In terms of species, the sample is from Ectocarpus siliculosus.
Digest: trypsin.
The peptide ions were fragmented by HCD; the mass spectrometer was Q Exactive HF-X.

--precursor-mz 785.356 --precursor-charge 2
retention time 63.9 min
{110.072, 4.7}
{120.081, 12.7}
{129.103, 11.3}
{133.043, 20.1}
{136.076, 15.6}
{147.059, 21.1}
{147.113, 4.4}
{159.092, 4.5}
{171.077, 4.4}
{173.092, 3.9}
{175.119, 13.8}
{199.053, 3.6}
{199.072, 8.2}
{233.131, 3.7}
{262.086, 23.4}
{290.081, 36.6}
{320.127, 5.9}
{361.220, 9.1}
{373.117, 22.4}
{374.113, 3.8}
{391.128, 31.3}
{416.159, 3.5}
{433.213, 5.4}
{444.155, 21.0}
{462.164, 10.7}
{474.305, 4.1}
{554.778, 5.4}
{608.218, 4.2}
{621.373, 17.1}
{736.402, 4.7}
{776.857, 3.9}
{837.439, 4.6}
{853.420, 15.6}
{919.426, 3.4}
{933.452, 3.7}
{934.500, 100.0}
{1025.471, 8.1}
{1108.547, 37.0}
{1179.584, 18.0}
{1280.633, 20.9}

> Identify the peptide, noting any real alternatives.
C[Carbamidomethyl]ETAC[Propionamide]PTDFLSVR (prob. 90%)

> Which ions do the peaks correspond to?
175.119 (y1) | 361.220 (y3) | 474.305 (y4) | 621.373 (y5) | 736.402 (y6) | 934.500 (y8) | 1108.547 (y9) | 554.778 (y9²⁺) | 1179.584 (y10) | 1280.633 (y11) | 290.081 (b2) | 391.128 (b3) | 462.164 (b4) | 373.117 (b3-H2O) | 444.155 (b4-H2O) | 133.043 (a1) | 262.086 (a2) | 173.092 (TA internal) | 120.081 (immonium F)

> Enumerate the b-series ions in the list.
b2, b3 and b4.

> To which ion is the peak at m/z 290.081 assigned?
That's b2 at m/z 290.081, in other words the first 2 residues (CE), charge 1+.